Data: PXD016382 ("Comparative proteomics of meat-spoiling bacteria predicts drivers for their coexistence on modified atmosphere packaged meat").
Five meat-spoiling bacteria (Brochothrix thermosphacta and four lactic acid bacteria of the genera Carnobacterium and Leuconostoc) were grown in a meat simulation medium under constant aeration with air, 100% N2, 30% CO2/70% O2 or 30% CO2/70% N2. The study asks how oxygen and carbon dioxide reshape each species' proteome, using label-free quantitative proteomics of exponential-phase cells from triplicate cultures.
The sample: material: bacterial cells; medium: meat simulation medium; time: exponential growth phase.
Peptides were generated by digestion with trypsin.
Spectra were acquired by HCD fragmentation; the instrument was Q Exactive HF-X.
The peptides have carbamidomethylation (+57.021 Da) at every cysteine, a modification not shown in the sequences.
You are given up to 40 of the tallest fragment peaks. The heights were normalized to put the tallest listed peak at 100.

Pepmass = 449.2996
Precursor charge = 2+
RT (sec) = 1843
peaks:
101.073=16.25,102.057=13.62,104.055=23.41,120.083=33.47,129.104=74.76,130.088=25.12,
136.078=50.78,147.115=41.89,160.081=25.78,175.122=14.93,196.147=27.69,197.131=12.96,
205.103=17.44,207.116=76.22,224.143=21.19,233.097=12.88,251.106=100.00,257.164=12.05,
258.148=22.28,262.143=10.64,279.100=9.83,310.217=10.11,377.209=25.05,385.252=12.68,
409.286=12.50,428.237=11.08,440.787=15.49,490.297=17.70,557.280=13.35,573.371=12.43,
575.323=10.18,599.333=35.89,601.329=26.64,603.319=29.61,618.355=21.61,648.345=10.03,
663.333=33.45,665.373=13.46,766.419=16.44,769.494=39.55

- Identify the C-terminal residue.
  Lysine, K.

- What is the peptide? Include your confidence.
  KPVLVVDK
Conf.: confident

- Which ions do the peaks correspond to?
  129.104: y1-H2O; 130.088: y1-NH3; 147.115: y1; 262.143: y2; 310.217: b6-NH3²⁺; 385.252: y7²⁺; 440.787: p-NH3²⁺; 573.371: y5; 769.494: y7